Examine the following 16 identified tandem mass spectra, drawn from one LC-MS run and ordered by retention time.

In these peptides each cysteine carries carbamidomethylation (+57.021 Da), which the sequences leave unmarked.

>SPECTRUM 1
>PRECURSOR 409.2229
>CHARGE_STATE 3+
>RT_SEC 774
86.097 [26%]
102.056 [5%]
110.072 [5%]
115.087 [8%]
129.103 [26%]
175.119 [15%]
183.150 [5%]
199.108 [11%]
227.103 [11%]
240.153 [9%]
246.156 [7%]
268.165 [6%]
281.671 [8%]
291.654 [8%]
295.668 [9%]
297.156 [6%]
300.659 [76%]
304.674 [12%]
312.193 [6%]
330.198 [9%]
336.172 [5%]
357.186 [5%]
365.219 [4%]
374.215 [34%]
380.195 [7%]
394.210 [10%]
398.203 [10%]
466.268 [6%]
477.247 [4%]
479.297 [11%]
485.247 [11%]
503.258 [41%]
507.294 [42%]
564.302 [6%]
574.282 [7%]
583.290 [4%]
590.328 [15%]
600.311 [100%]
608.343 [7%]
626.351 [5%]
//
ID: EGKPLTPEQAR
Confidence: firm, 99%
Alternatives: none
Mass error: +0.5 ppm
Bonds covered: 5 of 10
Measured neutral mass: 1224.647 Da
Fragment ions: 86.097 Imm-L/I | 102.056 a1 | 175.119 y1 | 199.108 int(TP) | 227.103 int(PE) | 246.156 y2 | 291.654 y5-H2O^2+ | 297.156 b3-H2O | 300.659 y5^2+ | 304.674 b6-H2O^2+ | 312.193 int(PLT) | 357.186 y3-NH3 | 374.215 y3 | 394.210 b4-H2O | 485.247 y4-H2O | 503.258 y4 | 507.294 b5-H2O | 583.290 y5-NH3 | 600.311 y5 | 608.343 b6-H2O | 626.351 b6

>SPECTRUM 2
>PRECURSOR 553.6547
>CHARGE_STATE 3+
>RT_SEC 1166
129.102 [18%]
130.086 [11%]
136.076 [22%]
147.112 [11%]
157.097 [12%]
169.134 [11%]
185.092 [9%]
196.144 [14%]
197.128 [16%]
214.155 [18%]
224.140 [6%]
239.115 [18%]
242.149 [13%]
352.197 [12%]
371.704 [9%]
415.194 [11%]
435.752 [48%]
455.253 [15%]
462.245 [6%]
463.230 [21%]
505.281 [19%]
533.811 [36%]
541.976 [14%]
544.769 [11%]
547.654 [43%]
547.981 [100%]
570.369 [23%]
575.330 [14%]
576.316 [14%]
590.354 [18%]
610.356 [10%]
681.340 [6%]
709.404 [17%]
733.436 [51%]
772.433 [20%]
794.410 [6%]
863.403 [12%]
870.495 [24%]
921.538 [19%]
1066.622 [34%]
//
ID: QLTHIPVHYVRPAK
Confidence: firm, 99%
Alternatives: none
Mass error: +0.4 ppm
Bonds covered: 7 of 13
Measured neutral mass: 1657.942 Da
Fragment ions: 129.102 y1-H2O | 130.086 y1-NH3 | 136.076 Imm-Y | 147.112 y1 | 169.134 int(PV-CO) | 197.128 int(PV) | 214.155 a2 | 224.140 b2-H2O | 239.115 int(TH) | 242.149 b2 | 352.197 int(LTH) | 435.752 y7^2+ | 455.253 b8-NH3^2+ | 462.245 b4-H2O | 463.230 b4-NH3 | 533.811 y9^2+ | 547.654 parent-H2O^3+ | 547.981 parent-NH3^3+ | 570.369 y5 | 575.330 b5-H2O | 576.316 b5-NH3 | 590.354 y10^2+ | 709.404 y12^2+ | 733.436 y6 | 772.433 b7-NH3 | 870.495 y7 | 1066.622 y9

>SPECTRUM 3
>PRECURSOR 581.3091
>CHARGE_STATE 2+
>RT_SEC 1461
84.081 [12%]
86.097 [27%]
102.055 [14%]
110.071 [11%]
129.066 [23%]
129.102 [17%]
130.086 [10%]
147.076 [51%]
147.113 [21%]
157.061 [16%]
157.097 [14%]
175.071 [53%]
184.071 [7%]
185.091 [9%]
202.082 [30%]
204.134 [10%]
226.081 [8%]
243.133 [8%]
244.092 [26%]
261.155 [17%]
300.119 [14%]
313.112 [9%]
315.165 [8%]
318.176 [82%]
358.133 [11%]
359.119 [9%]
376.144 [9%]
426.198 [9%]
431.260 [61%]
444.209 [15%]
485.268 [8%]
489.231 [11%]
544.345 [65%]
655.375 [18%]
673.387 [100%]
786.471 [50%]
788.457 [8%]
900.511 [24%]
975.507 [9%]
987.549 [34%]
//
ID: SSSNLEIIGGGK
Confidence: firm, 99%
Alternatives: none
Mass error: -0.1 ppm
Bonds covered: 10 of 11
Measured neutral mass: 1160.604 Da
Fragment ions: 84.081 Imm-K-NH3 | 86.097 Imm-L/I | 102.055 Imm-E | 129.102 y1-H2O | 130.086 y1-NH3 | 147.076 a2 | 147.113 y1 | 157.061 b2-H2O | 175.071 b2 | 184.071 int(SN-H2O) | 202.082 int(SN) | 204.134 y2 | 243.133 int(LE) | 244.092 b3-H2O | 261.155 y3 | 315.165 int(SNL) | 318.176 y4 | 358.133 b4-H2O | 359.119 b4-NH3 | 376.144 b4 | 431.260 y5 | 444.209 int(SNLE) | 485.268 y10-H2O^2+ | 489.231 b5 | 544.345 y6 | 655.375 y7-H2O | 673.387 y7 | 786.471 y8 | 900.511 y9 | 987.549 y10

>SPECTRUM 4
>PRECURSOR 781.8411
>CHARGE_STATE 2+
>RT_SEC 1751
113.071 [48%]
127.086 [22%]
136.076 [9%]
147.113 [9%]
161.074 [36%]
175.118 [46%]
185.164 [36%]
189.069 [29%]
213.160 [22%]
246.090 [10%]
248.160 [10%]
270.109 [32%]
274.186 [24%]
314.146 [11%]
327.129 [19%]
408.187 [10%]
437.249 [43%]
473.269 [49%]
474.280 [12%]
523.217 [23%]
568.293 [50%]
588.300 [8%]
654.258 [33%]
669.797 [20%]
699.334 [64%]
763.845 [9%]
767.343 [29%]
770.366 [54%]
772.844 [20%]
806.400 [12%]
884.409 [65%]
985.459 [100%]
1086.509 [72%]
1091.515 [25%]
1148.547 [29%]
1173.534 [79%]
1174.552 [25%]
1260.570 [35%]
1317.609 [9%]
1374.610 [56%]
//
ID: GMGGSSTTNAMMYVR
Confidence: firm, 99%
Alternatives: none
Mass error: -0.7 ppm
Bonds covered: 13 of 14
Measured neutral mass: 1561.668 Da
Fragment ions: 136.076 Imm-Y | 161.074 a2 | 175.118 y1 | 189.069 b2 | 246.090 b3 | 274.186 y2 | 437.249 y3 | 568.293 y4 | 699.334 y5 | 770.366 y6 | 884.409 y7 | 985.459 y8 | 1086.509 y9 | 1173.534 y10 | 1260.570 y11 | 1374.610 y13

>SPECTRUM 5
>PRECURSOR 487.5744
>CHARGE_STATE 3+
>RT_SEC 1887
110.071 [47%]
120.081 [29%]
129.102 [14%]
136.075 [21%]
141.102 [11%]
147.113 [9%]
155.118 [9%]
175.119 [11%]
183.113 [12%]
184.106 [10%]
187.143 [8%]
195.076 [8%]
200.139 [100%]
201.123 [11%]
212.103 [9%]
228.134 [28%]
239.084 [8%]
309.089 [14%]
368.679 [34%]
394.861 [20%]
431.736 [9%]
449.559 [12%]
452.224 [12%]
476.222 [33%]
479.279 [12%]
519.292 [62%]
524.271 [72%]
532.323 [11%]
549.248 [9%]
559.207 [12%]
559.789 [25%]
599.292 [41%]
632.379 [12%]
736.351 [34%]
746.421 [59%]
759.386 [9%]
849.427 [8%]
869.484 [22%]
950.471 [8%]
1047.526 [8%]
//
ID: NPMAPTIHFNYR
Confidence: firm, 99%
Alternatives: none
Mass error: -1.2 ppm
Bonds covered: 9 of 11
Measured neutral mass: 1459.701 Da
Fragment ions: 110.071 Imm-H | 120.081 Imm-F | 136.075 Imm-Y | 175.119 y1 | 184.106 a2 | 195.076 b2-NH3 | 212.103 b2 | 368.679 y5^2+ | 449.559 y11^3+ | 452.224 y3 | 524.271 y8^2+ | 559.789 y9^2+ | 599.292 y4 | 736.351 y5 | 849.427 y6 | 1047.526 y8

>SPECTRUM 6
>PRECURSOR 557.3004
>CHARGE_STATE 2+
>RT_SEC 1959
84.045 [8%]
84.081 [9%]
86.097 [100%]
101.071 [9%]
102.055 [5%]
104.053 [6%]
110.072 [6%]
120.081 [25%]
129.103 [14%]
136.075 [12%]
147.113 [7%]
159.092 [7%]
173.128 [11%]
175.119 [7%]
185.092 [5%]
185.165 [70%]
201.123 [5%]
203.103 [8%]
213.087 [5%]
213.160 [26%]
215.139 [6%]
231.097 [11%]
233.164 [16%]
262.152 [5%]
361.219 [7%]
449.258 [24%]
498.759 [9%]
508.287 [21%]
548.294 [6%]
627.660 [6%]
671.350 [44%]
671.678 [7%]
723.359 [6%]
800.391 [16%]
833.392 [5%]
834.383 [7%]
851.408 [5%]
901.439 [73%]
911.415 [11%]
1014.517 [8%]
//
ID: VLTEYFVSR
Confidence: firm, 99%
Alternatives: none
Mass error: -0.3 ppm
Bonds covered: 8 of 8
Measured neutral mass: 1112.586 Da
Fragment ions: 84.045 Imm-E-H2O | 86.097 Imm-L/I | 102.055 Imm-E | 120.081 Imm-F | 136.075 Imm-Y | 175.119 y1 | 185.165 a2 | 203.103 int(TE-CO) | 213.087 int(TE-H2O) | 213.160 b2 | 215.139 int(LT) | 231.097 int(TE) | 262.152 y2 | 361.219 y3 | 498.759 y8-H2O^2+ | 508.287 y4 | 548.294 parent-H2O^2+ | 671.350 y5 | 800.391 y6 | 901.439 y7 | 1014.517 y8

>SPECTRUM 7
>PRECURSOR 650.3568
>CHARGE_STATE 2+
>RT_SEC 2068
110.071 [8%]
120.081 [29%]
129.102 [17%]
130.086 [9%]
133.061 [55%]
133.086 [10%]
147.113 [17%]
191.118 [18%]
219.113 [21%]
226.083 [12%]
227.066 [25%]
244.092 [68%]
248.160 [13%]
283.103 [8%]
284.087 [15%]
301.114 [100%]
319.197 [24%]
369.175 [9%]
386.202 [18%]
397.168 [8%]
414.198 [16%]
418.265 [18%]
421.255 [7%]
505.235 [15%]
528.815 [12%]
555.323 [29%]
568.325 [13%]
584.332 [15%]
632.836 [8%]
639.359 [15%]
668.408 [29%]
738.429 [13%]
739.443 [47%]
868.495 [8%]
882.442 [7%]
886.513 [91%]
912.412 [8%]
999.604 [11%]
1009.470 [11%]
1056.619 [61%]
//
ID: DQGLFALHVATK
Confidence: firm, 99%
Alternatives: none
Mass error: +0.6 ppm
Bonds covered: 10 of 11
Measured neutral mass: 1298.699 Da
Fragment ions: 110.071 Imm-H | 120.081 Imm-F | 129.102 y1-H2O | 130.086 y1-NH3 | 147.113 y1 | 191.118 int(FA-CO) | 219.113 int(FA) | 226.083 b2-H2O | 227.066 b2-NH3 | 244.092 b2 | 248.160 y2 | 283.103 b3-H2O | 284.087 b3-NH3 | 301.114 b3 | 319.197 y3 | 386.202 a4 | 397.168 b4-NH3 | 414.198 b4 | 418.265 y4 | 421.255 int(ALHV) | 528.815 y10^2+ | 555.323 y5 | 584.332 y11-NH3^2+ | 668.408 y6 | 739.443 y7 | 868.495 y8-H2O | 882.442 b8 | 886.513 y8 | 999.604 y9 | 1056.619 y10

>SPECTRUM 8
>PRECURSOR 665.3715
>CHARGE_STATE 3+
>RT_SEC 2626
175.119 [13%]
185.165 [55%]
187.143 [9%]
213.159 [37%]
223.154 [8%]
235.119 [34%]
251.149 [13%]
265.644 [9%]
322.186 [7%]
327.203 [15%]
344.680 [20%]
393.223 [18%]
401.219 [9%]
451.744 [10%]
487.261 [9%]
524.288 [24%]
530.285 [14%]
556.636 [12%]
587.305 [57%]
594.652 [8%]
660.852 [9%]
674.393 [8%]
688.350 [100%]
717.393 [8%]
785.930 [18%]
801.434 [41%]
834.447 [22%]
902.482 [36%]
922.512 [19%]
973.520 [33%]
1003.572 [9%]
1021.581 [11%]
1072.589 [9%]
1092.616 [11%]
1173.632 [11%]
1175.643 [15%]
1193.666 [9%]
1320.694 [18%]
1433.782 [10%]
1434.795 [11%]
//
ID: LVNPHLFTVATLTGHAFR
Confidence: firm, 99%
Alternatives: none
Mass error: +1.5 ppm
Bonds covered: 16 of 17
Measured neutral mass: 1993.093 Da
Fragment ions: 175.119 y1 | 185.165 a2 | 213.159 b2 | 223.154 int(HL-CO) | 235.119 int(PH) | 251.149 int(HL) | 265.644 y4^2+ | 322.186 y2 | 327.203 b3 | 344.680 y6^2+ | 393.223 y3 | 401.219 y7^2+ | 451.744 y8^2+ | 487.261 y9^2+ | 530.285 y4 | 556.636 y15^3+ | 587.305 y5 | 594.652 y16^3+ | 660.852 y12^2+ | 674.393 b6 | 688.350 y6 | 717.393 y13^2+ | 785.930 y14^2+ | 801.434 y7 | 834.447 y15^2+ | 902.482 y8 | 922.512 b8 | 973.520 y9 | 1003.572 b9-H2O | 1021.581 b9 | 1072.589 y10 | 1092.616 b10 | 1173.632 y11 | 1175.643 b11-H2O | 1193.666 b11 | 1320.694 y12 | 1433.782 y13 | 1434.795 y13 isotope

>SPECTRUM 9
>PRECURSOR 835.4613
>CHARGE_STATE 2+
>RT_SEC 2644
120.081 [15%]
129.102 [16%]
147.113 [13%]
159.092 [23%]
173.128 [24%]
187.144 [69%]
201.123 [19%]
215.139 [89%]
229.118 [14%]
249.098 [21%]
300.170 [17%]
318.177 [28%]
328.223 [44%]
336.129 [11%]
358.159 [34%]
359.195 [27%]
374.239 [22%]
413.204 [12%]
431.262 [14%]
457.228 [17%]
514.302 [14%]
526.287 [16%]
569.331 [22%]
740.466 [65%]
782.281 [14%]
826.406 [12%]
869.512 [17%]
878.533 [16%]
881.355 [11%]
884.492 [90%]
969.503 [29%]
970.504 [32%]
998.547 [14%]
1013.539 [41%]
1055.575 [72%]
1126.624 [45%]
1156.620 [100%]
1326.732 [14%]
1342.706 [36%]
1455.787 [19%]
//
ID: TILWTGEEPGLVGAVK
Confidence: firm, 99%
Alternatives: none
Mass error: -0.4 ppm
Bonds covered: 9 of 15
Measured neutral mass: 1668.908 Da
Fragment ions: 129.102 y1-H2O | 147.113 y1 | 159.092 Imm-W | 187.144 a2 | 215.139 b2 | 300.170 int(LW) | 328.223 b3 | 374.239 y4 | 514.302 b4 | 740.466 y8 | 869.512 y9 | 998.547 y10 | 1055.575 y11 | 1156.620 y12 | 1342.706 y13 | 1455.787 y14

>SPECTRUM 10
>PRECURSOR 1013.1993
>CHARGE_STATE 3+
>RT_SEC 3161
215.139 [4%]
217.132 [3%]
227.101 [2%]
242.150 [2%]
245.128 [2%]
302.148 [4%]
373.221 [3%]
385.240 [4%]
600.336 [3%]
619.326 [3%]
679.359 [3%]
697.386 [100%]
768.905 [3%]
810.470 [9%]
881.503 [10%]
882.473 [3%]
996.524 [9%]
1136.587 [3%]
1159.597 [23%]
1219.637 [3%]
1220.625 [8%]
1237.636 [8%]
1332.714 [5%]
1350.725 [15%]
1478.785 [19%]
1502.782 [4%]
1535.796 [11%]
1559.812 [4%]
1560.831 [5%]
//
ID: TLVAIGTHDLDTIQGPFVYDALPPDQIK
Confidence: good, 90%
Alternatives: none
Mass error: -1.6 ppm
Bonds covered: 13 of 27
Measured neutral mass: 3036.576 Da
Fragment ions: 215.139 b2 | 217.132 int(PF-CO) | 242.150 int(IQ) | 245.128 int(PF) | 302.148 int(GPF) | 385.240 b4 | 600.336 y5 | 619.326 b12^2+ | 697.386 y6 | 810.470 y7 | 881.503 y8 | 996.524 y9 | 1136.587 b11 | 1159.597 y10 | 1219.637 b23^2+ | 1237.636 b12 | 1332.714 b13-H2O | 1350.725 b13 | 1478.785 b14 | 1502.782 y13 | 1535.796 b15 | 1559.812 y14

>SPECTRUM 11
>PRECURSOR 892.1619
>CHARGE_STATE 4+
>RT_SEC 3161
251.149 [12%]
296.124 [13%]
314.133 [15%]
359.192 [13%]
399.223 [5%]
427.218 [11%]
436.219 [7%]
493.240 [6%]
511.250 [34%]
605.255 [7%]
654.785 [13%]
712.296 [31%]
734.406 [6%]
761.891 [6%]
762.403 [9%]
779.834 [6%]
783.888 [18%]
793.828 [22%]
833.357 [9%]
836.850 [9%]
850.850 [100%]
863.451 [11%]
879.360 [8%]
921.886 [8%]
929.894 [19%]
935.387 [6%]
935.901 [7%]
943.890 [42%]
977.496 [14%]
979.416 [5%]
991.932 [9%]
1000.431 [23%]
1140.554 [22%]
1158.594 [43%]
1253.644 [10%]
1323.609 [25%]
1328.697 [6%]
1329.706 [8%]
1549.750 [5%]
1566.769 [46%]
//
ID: HIEMGTSSHNDVDYNWLPSEIYNEYVLDPK
Confidence: good, 90%
Alternatives: none
Mass error: +1.2 ppm
Bonds covered: 14 of 29
Measured neutral mass: 3564.618 Da
Fragment ions: 251.149 b2 | 296.124 int(PSE-H2O) | 314.133 int(PSE) | 359.192 y3 | 427.218 int(LPSE) | 605.255 b11^2+ | 654.785 b12^2+ | 712.296 b13^2+ | 734.406 y6 | 783.888 y13^2+ | 793.828 b14^2+ | 850.850 b15^2+ | 863.451 y7 | 943.890 b16^2+ | 977.496 y8 | 1000.431 b17^2+ | 1140.554 y9 | 1253.644 y10 | 1549.750 y13-NH3 | 1566.769 y13

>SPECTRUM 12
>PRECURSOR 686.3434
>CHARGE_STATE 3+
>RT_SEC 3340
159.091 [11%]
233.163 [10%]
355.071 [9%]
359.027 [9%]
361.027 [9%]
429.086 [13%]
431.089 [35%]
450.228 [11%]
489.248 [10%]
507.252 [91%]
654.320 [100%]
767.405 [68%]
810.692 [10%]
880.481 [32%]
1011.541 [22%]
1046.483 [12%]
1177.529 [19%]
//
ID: GTGQLSAATCVMLLFGSTSR
Confidence: good, 90%
Alternatives: none
Mass error: +0.1 ppm
Bonds covered: 6 of 19
Measured neutral mass: 2056.008 Da
Fragment ions: 450.228 y4 | 489.248 y5-H2O | 507.252 y5 | 654.320 y6 | 767.405 y7 | 880.481 y8 | 1011.541 y9 | 1046.483 b11 | 1177.529 b12

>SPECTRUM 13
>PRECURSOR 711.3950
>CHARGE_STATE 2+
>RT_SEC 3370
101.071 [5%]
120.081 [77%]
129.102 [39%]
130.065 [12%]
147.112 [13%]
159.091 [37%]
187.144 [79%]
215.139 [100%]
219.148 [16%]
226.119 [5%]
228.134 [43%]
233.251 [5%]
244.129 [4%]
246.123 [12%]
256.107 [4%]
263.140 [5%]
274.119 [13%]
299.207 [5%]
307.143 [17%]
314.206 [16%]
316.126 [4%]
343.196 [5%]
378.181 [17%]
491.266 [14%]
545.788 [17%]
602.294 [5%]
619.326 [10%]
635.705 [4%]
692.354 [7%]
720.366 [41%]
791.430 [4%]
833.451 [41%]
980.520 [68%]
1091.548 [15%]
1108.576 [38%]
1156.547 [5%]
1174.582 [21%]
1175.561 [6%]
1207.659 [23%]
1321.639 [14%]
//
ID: TLVQFLTQIACK
Confidence: firm, 99%
Alternatives: none
Mass error: +0.4 ppm
Bonds covered: 10 of 11
Measured neutral mass: 1420.775 Da
Fragment ions: 101.071 Imm-Q | 120.081 Imm-F | 129.102 y1-H2O | 147.112 y1 | 187.144 a2 | 215.139 b2 | 228.134 int(VQ) | 307.143 y2 | 314.206 b3 | 343.196 int(LTQ) | 378.181 y3 | 491.266 y4 | 545.788 y9-H2O^2+ | 602.294 y5-NH3 | 619.326 y5 | 720.366 y6 | 833.451 y7 | 980.520 y8 | 1091.548 y9-NH3 | 1108.576 y9 | 1207.659 y10

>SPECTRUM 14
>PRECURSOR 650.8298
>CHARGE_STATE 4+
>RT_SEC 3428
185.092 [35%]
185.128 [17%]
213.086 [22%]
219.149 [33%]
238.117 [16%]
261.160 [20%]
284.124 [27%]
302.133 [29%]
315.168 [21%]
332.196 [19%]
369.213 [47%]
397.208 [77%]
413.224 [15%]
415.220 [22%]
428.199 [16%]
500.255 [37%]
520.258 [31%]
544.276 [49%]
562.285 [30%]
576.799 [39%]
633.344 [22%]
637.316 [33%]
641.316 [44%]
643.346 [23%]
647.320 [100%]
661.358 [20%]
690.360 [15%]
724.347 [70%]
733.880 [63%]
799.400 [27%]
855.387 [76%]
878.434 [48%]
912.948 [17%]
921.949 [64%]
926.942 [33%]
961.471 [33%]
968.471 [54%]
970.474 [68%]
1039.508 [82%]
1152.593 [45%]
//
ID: ETALFVPSGTMSNLLALMSHSHTR
Confidence: firm, 99%
Alternatives: none
Mass error: +0.5 ppm
Bonds covered: 18 of 23
Measured neutral mass: 2599.290 Da
Fragment ions: 185.092 int(PS) | 185.128 int(AL) | 213.086 b2-H2O | 261.160 int(LF) | 284.124 b3-H2O | 302.133 b3 | 315.168 int(SNL) | 332.196 int(ALF) | 397.208 b4-H2O | 413.224 y3 | 415.220 b4 | 428.199 y7^2+ | 500.255 y4 | 520.258 y9^2+ | 544.276 b5-H2O | 562.285 b5 | 576.799 y10^2+ | 633.344 y11^2+ | 637.316 y5 | 643.346 b6-H2O | 647.320 y18^3+ | 661.358 b6 | 690.360 y12^2+ | 724.347 y6 | 733.880 y13^2+ | 799.400 y14^2+ | 855.387 y7 | 878.434 y16^2+ | 912.948 y17-H2O^2+ | 921.949 y17^2+ | 961.471 y18-H2O^2+ | 968.471 y8 | 970.474 y18^2+ | 1039.508 y9 | 1152.593 y10

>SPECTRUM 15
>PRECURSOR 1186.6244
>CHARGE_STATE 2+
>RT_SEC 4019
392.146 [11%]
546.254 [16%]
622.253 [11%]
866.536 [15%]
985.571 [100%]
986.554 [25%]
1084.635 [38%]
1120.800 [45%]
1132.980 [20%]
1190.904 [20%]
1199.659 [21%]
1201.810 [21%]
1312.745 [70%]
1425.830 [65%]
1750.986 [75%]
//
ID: VFEDMPDIILDVPLASTVLER
Confidence: good, 90%
Alternatives: none
Mass error: -0.1 ppm
Bonds covered: 6 of 20
Measured neutral mass: 2371.234 Da
Fragment ions: 392.146 int(FED) | 622.253 b5 | 985.571 y9 | 1084.635 y10 | 1199.659 y11 | 1312.745 y12 | 1425.830 y13 | 1750.986 y16

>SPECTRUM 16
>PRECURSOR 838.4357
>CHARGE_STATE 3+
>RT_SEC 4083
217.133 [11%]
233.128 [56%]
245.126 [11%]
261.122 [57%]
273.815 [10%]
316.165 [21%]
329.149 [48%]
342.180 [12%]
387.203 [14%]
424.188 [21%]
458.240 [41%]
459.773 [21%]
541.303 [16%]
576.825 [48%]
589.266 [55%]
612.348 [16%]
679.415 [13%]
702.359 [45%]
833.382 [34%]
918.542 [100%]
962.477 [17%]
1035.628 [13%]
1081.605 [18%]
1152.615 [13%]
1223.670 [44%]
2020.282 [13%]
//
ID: LVGPAVAAPAAYAAPAFAAPFPYYF
Confidence: good, 90%
Alternatives: none
Mass error: +0.9 ppm
Bonds covered: 7 of 24
Measured neutral mass: 2512.285 Da
Fragment ions: 217.133 int(PF-CO) | 233.128 int(PY-CO) | 245.126 int(PF) | 261.122 int(PY) | 316.165 int(PAF) | 329.149 y2 | 342.180 int(PFP) | 387.203 int(APAF) | 424.188 int(PYY) | 458.240 int(PAFAA) | 589.266 y4 | 679.415 b8 | 833.382 y6 | 918.542 b11 | 1081.605 b12 | 1223.670 b14

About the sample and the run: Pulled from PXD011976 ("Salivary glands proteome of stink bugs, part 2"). This one is from Nezara viridula. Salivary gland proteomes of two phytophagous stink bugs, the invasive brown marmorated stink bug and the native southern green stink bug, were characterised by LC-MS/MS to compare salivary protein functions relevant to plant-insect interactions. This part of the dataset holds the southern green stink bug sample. Experimental condition: material: salivary glands; sex and stage: mature female; extract: soluble protein extract, trypsin digest. Digested with trypsin. The data come from Q Exactive Plus.